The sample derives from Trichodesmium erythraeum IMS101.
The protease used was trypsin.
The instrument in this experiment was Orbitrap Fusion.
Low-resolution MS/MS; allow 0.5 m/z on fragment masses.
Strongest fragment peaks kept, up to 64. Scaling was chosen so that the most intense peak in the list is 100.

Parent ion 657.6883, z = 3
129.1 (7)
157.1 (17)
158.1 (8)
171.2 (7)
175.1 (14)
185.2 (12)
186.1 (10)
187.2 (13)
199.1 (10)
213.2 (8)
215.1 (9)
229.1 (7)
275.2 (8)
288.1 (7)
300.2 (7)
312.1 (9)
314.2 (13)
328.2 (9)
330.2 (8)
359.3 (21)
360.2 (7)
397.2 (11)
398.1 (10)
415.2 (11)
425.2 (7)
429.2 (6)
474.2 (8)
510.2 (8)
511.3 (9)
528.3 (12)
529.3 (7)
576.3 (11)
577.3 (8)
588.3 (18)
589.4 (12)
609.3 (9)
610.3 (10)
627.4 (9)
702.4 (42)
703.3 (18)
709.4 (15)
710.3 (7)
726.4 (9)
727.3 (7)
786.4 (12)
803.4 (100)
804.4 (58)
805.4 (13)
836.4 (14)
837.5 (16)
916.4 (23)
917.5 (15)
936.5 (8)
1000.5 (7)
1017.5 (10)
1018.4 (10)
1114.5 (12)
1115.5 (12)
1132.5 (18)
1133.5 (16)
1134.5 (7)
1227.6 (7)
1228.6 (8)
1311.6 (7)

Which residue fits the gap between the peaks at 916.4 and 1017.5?
The residue matching the gap of 101.1 is threonine (T), residue mass 101.0.

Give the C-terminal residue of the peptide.
Arginine [R].

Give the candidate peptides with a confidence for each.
{"ANQTLVVLDTLTNNDAIR": "99%"}

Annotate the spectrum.
mz,ion
803.4,y(7)
804.4,y(7) isotope
702.4,y(6)
916.4,y(8)
359.3,y(3)
1132.5,y(10)
703.3,y(6) isotope
588.3,y(5)
157.1,y(1)-H2O
1133.5,y(10) isotope
917.5,y(8) isotope
709.4,b(7)-NH3
175.1,y(1)
314.2,b(3)
528.3,b(5)
1114.5,y(10)-H2O
786.4,y(7)-NH3
415.2,b(4)
397.2,b(4)-H2O
610.3,b(6)-NH3
1017.5,y(9)
627.4,b(6)
511.3,b(5)-NH3
726.4,b(7)
609.3,b(6)-H2O
510.2,b(5)-H2O
474.2,y(4)
1228.6,y(11)-NH3
936.5,b(9)-H2O
360.2,y(3) isotope
1000.5,y(9)-NH3
288.1,y(2)
710.3,b(7)-NH3 isotope
1227.6,y(11)-H2O

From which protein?
TPM domain-containing protein (Tery_0033, Q11AC1), residues 117 to 134.

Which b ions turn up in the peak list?
b3, b4, b5, b6 and b7.